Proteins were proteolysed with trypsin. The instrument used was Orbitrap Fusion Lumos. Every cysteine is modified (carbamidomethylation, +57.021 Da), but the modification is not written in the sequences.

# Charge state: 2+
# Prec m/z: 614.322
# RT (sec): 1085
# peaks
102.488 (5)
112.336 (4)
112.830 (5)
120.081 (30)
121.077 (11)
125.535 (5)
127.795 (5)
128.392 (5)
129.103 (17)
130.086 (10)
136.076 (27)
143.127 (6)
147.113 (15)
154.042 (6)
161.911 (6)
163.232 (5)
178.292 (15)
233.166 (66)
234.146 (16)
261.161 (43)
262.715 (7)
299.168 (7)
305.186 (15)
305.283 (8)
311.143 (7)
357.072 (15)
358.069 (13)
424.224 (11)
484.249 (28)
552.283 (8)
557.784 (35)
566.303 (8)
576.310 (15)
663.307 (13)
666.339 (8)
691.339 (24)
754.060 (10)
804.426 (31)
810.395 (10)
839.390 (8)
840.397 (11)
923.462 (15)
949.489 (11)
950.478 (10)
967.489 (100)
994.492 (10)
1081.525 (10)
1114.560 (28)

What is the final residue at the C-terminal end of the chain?
Lysine (K).

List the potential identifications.
1. IFYIDRN[Deamidated]ASK: 99%

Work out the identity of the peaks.
147.113 (y1); 234.146 (y2); 305.186 (y3); 576.310 (y5); 691.339 (y6); 804.426 (y7); 967.489 (y8); 484.249 (y8^2); 1114.560 (y9); 557.784 (y9^2); 261.161 (b2); 424.224 (b3); 923.462 (b7); 994.492 (b8); 1081.525 (b9); 129.103 (y1-H2O); 130.086 (y1-NH3); 949.489 (y8-H2O); 233.166 (a2); 120.081 (immonium F); 136.076 (immonium Y)